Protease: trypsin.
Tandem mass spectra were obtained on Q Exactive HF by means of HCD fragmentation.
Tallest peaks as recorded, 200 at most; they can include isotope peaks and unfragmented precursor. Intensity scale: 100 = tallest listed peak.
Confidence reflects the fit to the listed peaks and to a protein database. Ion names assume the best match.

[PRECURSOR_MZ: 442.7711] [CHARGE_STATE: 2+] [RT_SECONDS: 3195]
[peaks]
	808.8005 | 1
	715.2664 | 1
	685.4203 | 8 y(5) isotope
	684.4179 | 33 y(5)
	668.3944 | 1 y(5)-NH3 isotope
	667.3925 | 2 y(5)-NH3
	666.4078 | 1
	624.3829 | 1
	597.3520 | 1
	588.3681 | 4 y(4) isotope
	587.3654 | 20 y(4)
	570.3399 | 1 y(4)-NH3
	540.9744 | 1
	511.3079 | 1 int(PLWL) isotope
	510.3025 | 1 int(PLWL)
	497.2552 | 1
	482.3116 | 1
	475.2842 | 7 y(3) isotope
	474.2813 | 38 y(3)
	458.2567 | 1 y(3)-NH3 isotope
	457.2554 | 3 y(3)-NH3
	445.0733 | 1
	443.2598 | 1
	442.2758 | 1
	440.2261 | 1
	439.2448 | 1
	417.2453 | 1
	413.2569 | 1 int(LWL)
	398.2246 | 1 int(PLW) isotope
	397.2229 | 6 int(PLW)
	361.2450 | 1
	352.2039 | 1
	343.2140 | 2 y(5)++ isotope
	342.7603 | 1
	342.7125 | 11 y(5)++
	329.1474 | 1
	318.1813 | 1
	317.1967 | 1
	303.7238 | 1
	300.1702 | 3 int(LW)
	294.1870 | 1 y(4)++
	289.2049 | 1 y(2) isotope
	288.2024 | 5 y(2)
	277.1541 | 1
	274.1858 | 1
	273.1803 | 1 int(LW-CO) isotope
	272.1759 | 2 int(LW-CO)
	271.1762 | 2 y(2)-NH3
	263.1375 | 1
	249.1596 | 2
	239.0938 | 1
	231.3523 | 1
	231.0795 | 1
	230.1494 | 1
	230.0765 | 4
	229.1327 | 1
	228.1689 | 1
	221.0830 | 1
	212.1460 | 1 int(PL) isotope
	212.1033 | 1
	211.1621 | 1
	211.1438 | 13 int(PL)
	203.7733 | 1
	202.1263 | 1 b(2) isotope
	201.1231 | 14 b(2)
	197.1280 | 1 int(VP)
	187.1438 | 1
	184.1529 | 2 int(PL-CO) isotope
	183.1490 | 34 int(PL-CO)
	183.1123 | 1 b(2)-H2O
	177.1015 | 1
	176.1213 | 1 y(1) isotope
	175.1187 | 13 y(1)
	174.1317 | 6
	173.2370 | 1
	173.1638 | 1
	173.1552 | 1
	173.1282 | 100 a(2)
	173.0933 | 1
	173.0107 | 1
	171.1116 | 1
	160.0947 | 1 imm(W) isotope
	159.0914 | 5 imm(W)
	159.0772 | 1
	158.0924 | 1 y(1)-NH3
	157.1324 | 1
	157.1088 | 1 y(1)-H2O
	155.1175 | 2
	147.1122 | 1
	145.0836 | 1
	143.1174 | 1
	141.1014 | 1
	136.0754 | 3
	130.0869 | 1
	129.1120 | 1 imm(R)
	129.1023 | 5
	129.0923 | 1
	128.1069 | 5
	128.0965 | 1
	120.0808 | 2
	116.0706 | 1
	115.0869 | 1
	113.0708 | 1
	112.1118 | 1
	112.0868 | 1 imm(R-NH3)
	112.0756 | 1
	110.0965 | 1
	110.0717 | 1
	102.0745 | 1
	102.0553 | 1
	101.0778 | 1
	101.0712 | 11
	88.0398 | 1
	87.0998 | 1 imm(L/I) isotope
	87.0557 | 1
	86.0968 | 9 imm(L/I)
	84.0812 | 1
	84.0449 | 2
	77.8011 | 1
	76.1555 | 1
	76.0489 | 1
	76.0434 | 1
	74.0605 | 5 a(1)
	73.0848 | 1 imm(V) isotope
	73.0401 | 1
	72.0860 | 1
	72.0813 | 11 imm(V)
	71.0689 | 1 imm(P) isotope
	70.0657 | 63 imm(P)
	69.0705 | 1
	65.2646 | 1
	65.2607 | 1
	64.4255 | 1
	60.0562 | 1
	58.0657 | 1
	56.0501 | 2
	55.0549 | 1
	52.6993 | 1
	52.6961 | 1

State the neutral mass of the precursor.
The m/z less the proton mass (1.00728), all multiplied by 2, is 883.528 Da.

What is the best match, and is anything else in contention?
TVPLWLR (confidence 99%)

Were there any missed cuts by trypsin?
Missed sites: 0.

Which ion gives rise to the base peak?
The peak at m/z 173.1282 belongs to a(2), i.e. the first 2 residues (TV), charge 1+, minus CO.